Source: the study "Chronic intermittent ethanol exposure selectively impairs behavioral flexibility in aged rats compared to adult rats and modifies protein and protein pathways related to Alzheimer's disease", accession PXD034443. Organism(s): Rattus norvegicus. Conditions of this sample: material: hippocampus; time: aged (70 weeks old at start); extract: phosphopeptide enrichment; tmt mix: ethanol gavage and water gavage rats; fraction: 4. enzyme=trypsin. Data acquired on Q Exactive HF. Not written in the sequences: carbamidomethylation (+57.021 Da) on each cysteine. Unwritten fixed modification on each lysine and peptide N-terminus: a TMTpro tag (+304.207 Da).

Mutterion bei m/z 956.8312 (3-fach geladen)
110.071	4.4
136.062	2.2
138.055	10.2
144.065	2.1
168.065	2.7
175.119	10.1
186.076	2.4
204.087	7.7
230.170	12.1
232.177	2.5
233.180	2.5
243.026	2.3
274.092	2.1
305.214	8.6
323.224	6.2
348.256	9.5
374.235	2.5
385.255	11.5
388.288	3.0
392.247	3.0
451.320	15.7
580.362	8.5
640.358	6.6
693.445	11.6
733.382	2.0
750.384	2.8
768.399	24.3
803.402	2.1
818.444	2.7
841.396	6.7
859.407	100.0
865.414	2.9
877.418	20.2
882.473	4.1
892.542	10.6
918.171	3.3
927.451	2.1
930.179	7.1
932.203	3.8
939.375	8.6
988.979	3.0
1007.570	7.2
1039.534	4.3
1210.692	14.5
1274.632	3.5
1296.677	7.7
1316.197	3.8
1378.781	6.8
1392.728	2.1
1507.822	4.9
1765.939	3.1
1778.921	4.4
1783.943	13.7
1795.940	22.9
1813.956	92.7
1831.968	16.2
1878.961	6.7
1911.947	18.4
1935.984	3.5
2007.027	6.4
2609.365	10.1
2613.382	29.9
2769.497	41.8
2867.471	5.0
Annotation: cleaved tag (305.214); y4-NH3(2+) (374.235); b1 (392.247); y1 (451.320); y2 (580.362); b7-H3PO4(2+) (640.358); y3 (693.445); b9(2+) (803.402); b10-H3PO4(2+) (818.444); b11-H3PO4(2+) (882.473); y6 (892.542); b12(2+) (988.979); y7 (1007.570); b15-H3PO4(2+) (1039.534); b6 (1210.692); b8-H3PO4 (1378.781); y10 (1392.728); b9-H3PO4 (1507.822); b12-H3PO4 (1878.961); b13-H3PO4 (1935.984); b14-H3PO4 (2007.027)
Leading candidate: SAEKADS(+79.97)VEQQDGAALEK
Est. probability: 99%
Calculated mass: 2867.4735 Da
Precursor error: -0.6 ppm
Share of listed intensity explained: 20%
Bond coverage: 9 of 17
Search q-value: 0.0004
Neutral mass: 2867.472 Da
Residues the ladder does not order: A2-D6, S7-V8, G13-A15